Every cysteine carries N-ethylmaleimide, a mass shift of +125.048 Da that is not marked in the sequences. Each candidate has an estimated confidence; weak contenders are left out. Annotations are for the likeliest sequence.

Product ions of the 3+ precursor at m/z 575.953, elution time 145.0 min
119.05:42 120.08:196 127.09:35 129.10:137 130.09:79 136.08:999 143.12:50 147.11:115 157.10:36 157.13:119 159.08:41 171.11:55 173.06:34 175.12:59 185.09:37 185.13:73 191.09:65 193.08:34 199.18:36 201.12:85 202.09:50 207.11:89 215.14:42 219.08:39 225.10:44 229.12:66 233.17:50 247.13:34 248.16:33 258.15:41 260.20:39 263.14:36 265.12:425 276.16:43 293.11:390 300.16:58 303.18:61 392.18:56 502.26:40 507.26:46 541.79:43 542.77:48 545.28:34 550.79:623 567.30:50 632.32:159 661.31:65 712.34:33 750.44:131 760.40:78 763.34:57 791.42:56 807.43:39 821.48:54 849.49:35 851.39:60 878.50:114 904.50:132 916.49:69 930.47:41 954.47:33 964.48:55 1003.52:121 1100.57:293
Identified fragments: 147.11: y1 +K; 276.16: y2 +E; 760.40: y6; 916.49: y8 +GV; 1003.52: y9 +S; 502.26: y9^2; 1100.57: y10 +P; 550.79: y10^2; 632.32: y11^2 +Y; 293.11: b2 +YE; 392.18: b3 +V; 129.10: y1-H2O; 130.09: y1-NH3; 258.15: y2-H2O; 541.79: y10-H2O^2; 265.12: a2; 143.12: internal VA-CO; 157.10: internal GV; 171.11: internal VA; 185.09: internal PS; 201.12: internal EV-CO; 225.10: internal SH; 229.12: internal EV; 300.16: internal EVA; 120.08: imm F; 136.08: imm Y
Likeliest peptide: YEVAYPSGVSHFLEK [99%]
Formula: C81H116N18O24 | Calculated monoisotopic mass: 1724.8410 Da | Matched intensity: 67% | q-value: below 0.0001 | Protein: Mitochondrial-processing peptidase subunit alpha (Mppa, Q7K3W2) | Order not fixed by the main ion series: Y1-E2, G8-V9, S10-L13

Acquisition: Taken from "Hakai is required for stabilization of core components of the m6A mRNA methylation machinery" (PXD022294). The sample comes from Drosophila melanogaster. The protease here was trypsin. Peptides were fragmented with HCD and the spectra were recorded on Q Exactive Plus.